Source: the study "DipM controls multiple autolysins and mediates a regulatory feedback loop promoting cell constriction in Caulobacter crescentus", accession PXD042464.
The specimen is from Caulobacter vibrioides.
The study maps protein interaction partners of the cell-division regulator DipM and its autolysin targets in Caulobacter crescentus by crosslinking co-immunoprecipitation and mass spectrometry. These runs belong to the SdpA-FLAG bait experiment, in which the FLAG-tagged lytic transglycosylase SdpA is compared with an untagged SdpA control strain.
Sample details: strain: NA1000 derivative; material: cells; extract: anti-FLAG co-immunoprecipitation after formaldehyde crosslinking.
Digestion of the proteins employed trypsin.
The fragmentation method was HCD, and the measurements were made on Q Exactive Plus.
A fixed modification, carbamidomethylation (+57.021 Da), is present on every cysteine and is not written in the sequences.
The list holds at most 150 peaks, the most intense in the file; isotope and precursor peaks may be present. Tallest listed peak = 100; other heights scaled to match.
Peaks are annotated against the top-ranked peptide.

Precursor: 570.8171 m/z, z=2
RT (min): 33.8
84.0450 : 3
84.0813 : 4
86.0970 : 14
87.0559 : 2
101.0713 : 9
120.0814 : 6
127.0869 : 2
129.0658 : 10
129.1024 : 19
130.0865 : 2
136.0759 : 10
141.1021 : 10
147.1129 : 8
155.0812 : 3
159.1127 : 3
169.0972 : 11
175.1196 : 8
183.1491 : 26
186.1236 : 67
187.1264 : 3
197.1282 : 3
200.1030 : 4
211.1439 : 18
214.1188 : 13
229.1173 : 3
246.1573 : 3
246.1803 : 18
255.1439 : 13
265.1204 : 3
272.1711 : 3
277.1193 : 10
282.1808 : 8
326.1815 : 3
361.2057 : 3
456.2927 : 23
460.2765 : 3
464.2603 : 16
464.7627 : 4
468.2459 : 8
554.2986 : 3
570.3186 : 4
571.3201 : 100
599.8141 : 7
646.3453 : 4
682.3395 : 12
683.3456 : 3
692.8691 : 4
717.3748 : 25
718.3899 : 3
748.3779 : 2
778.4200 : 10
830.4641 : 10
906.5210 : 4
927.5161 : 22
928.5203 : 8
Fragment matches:
147.1129	y(1) +K
246.1803	y(2) +V
361.2057	y(3) +D
460.2765	y(4) +V
646.3453	y(6) +AD
717.3748	y(7) +A
830.4641	y(8) +L
927.5161	y(9) +P
464.2603	y(9)++
214.1188	b(2) +NV
129.1024	y(1)-H2O
130.0865	y(1)-NH3
87.0559	a(1)
186.1236	a(2)
183.1491	internal PL-CO
197.1282	internal VP
211.1439	internal PL
282.1808	internal PLA
468.2459	internal PLAAD
84.0813	K-NH3 immonium
86.0970	L/I immonium
187.1264	a(2) 13C
464.7627	y(9)++ 13C
928.5203	y(9) 13C
Best match: NVPLAADVDVK, probability 0.99
Mods: none
Calculated monoisotopic mass: 1139.6186 Da
Intensity explained: 52%
Bonds covered: 8 of 10
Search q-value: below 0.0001
Protein match: ATP-dependent zinc metalloprotease FtsH (ftsH, B8H444)
Residues: 336-346